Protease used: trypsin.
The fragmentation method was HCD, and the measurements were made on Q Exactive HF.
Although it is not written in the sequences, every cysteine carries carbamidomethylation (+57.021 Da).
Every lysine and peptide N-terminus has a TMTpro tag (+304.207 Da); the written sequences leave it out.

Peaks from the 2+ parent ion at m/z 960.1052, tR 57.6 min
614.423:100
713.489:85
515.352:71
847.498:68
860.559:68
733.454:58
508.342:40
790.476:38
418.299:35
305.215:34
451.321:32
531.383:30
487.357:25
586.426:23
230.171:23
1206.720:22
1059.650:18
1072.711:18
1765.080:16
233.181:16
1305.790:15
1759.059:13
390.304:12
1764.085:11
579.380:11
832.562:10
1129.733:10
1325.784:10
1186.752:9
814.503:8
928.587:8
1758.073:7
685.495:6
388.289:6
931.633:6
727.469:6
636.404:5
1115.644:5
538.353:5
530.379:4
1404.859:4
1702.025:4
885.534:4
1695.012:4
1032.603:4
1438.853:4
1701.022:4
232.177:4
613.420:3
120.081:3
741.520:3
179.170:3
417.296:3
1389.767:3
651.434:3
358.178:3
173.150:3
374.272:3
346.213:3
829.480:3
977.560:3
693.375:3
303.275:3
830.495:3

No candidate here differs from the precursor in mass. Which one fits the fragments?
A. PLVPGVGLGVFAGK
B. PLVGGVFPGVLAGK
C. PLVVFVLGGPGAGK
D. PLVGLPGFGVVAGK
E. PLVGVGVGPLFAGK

Answer: C
The b and y ion matches total 7 for A, 7 for B, 18 for C, 7 for D and 7 for E.

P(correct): 0.98
Annotated peaks: y1 451.321 | y2 508.342 | y3 579.380 | y4 636.404 | y5 733.454 | y6 790.476 | y7 847.498 | y9 1059.650 | y10 1206.720 | y11 1305.790 | y12 1404.859 | b2 515.352 | b3 614.423 | b4 713.489 | b5 860.559 | b7 1072.711 | b8 1129.733 | b9 1186.752 | a1 374.272 | a2 487.357 | a3 586.426 | a4 685.495 | a5 832.562 | int. VVF 346.213 | imm F 120.081 | intact tag 305.215